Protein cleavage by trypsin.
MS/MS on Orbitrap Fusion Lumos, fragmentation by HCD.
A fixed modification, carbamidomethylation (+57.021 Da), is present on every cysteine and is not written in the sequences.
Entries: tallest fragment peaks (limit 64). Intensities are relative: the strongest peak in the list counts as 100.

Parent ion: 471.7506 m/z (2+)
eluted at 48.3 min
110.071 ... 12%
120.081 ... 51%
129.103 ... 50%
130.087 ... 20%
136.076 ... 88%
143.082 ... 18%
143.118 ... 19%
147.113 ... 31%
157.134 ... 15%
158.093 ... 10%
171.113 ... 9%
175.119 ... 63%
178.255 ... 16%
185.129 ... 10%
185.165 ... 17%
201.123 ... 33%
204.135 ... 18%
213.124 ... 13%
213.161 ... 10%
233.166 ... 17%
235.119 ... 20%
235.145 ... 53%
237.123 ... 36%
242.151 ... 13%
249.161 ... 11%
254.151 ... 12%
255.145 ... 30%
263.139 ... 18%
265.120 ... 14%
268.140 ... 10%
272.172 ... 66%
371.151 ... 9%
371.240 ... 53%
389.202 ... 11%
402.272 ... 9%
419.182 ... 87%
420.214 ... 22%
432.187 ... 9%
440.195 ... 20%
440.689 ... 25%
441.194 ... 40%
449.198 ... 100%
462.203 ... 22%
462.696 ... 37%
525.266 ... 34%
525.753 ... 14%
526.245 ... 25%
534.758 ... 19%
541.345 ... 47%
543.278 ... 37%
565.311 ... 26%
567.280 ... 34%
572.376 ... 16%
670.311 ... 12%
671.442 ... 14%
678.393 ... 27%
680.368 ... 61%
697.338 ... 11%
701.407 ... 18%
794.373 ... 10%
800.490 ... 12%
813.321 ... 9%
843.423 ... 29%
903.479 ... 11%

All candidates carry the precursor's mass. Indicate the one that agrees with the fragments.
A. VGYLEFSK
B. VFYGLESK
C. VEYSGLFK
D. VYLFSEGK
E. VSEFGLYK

Pick D, VYLFSEGK. Compare the matched b and y ions: 2 for A, 2 for B, 2 for C, 7 for D and 2 for E.

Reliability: 99%
Annotation: 147.113 y1, 204.135 y2, 420.214 y4, 567.280 y5, 680.368 y6, 843.423 y7, 263.139 b2, 129.103 y1-H2O, 130.087 y1-NH3, 235.145 a2, 120.081 imm(F), 136.076 imm(Y)